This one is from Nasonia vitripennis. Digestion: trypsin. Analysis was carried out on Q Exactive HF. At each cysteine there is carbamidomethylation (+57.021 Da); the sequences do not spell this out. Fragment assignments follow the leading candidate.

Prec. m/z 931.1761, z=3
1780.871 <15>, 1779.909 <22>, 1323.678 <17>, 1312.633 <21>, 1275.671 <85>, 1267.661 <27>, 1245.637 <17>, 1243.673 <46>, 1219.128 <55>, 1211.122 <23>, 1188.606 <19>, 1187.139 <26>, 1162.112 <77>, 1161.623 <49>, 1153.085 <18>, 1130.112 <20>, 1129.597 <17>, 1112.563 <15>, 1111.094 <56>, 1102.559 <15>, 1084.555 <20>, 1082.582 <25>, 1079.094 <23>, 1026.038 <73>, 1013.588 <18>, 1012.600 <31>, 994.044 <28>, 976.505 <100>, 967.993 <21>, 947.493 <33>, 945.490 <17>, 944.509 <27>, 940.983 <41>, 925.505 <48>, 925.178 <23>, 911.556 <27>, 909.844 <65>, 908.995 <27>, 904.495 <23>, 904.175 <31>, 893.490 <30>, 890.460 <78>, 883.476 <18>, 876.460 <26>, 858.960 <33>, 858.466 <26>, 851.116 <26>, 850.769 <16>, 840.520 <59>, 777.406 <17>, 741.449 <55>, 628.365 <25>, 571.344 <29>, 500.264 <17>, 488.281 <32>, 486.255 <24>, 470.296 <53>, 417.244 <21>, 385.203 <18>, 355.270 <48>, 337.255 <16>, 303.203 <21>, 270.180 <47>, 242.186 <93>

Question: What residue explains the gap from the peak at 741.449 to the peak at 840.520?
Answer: The gap is 99.071, which matches valine (V), residue mass 99.068.

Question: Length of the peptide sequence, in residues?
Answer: Its length is 26 residues.

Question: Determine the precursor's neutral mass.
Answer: 2790.506 Da, i.e. (m/z − 1.00728) × 3.

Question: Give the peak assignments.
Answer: 303.20: y3 +GVK, 417.24: y4 +N, 488.28: y5 +A, 876.46: y8 +QM(ox)I, 947.49: y9 +A, 1084.56: y10 +H, 1312.63: y12 +NN, 777.41: y14 2+ +KL, 1779.91: y16 +PE, 890.46: y16 2+, 940.98: y17 2+ +T, 976.51: y18 2+ +A, 1026.04: y19 2+ +V, 1082.58: y20 2+ +L, 1111.09: y21 2+ +G, 1161.62: y22 2+ +T, 1219.13: y23 2+ +D, 1275.67: y24 2+ +L, 242.19: b2 +IK, 355.27: b3 +L, 470.30: b4 +D, 571.34: b5 +T, 628.37: b6 +G, 741.45: b7 +L, 840.52: b8 +V, 911.56: b9 +A, 1012.60: b10 +T, 858.47: y16-CH4SO 2+, 944.51: y18-CH4SO 2+, 967.99: y18-NH3 2+, 994.04: y19-CH4SO 2+, 1079.09: y21-CH4SO 2+, 1243.67: y24-CH4SO 2+, 337.26: b3-H2O, 909.84: precursor-CH4SO 3+, 925.18: precursor-H2O 3+, 925.51: precursor-NH3 3+, 270.18: internal-GLV, 858.96: y16-CH4SO 2+ 13C

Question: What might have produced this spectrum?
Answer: IKLDTGLVATPEKLNNHAQM(ox)IANGVK (confidence 99%)

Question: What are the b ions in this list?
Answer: b2, b3, b4, b5, b6, b7, b8, b9 and b10.

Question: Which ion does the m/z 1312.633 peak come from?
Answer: The ion y12 gives the peak at m/z 1312.633; it corresponds to the last 12 residues (NNHAQMIANGVK), charge 1+.